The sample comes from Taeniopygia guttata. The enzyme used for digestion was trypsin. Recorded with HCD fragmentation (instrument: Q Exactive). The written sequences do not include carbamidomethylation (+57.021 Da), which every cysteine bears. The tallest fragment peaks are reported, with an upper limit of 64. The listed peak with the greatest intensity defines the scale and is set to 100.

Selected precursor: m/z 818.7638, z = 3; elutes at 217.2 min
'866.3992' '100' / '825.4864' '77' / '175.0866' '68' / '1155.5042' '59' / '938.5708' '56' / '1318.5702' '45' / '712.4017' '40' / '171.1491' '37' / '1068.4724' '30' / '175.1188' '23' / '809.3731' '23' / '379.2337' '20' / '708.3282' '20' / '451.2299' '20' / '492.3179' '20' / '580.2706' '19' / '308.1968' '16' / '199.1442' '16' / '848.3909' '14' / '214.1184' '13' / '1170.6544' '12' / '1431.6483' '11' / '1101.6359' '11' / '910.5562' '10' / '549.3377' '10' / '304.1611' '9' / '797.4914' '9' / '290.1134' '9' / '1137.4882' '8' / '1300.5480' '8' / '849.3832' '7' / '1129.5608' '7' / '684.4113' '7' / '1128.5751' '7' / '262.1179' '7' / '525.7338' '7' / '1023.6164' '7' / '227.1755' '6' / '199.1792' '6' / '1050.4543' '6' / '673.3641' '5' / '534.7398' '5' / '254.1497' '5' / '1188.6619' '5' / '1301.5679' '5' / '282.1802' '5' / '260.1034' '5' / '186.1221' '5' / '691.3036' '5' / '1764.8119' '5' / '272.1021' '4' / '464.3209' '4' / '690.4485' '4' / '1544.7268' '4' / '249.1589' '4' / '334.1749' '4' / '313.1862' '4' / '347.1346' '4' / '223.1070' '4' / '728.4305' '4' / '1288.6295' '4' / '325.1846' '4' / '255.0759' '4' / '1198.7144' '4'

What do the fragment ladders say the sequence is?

A neutral mass of 2453.270 Da follows from the precursor at m/z 818.7638 with charge 3+.

y series read C-terminus first; origin at water plus a proton (19.018):
y1 175.1188: +156.1010 = R
y2 304.1611: +129.0423 = E
y3 451.2299: +147.0688 = F
y4 580.2706: +129.0407 = E
y5 708.3282: +128.0576 = Q
y6 809.3731: +101.0449 = T
y7 866.3992: +57.0261 = G
y 1068.4724: +202.0732 = a gap that may be A + M, or D + S (this step gives no order)
y 1155.5042: +87.0318 = S
y 1318.5702: +163.0660 = Y
y 1431.6483: +113.0781 = L/I
y 1544.7268: +113.0785 = L/I
y 1764.8119: +220.0851 = a gap that may be G + Y (this step gives no order)
Between the last y ion and the whole peptide (MH+): 689.46 = a stretch of undetermined residues

b ladder as read from the N-terminus, with a proton (1.007) as the base:
b2 199.1442: +198.1369 = perhaps V + V
b 690.4485: +491.3043 = a stretch of undetermined residues
b 1023.6164: +333.1679 = a stretch of undetermined residues

These steps get as far as [198.1369][491.3043][220.0851]LLYS[202.0732]GTQEFER, leaving the gaps open. Any L could be I.

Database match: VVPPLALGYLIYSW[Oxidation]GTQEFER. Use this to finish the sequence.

VV weighs 198.137, for the gap of 198.1369.
PPLAL weighs 491.311, for the gap of 491.3043.
GY weighs 220.085, for the gap of 220.0851.
W[Oxidation] weighs 202.074, for the gap of 202.0732.
Total: 2453.263 Da calculated, 2453.270 Da from the precursor.

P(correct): 90%
What each peak is:
ion	m/z
a2	171.1491
y1	175.1188
b2	199.1442
internal-LI-CO	199.1792
internal-LI	227.1755
internal-W[Oxidation]G	260.1034
internal-SW[Oxidation]-CO	262.1179
internal-SW[Oxidation]-H2O	272.1021
internal-PLA	282.1802
internal-SW[Oxidation]	290.1134
y2	304.1611
internal-PPL	308.1968
internal-LGY	334.1749
internal-SW[Oxidation]G	347.1346
internal-PPLA	379.2337
y3	451.2299
internal-PPLAL	492.3179
y8-H2O++	525.7338
y8++	534.7398
internal-PPLALG	549.3377
y4	580.2706
b7	690.4485
y5-NH3	691.3036
y5	708.3282
y6	809.3731
y7-H2O	848.3909
y7-NH3	849.3832
y7	866.3992
b10	1023.6164
y8-H2O	1050.4543
y8	1068.4724
y19++	1128.5751
y9-H2O	1137.4882
y9	1155.5042
y10-H2O	1300.5480
y10	1318.5702
y11	1431.6483
y12	1544.7268
y14	1764.8119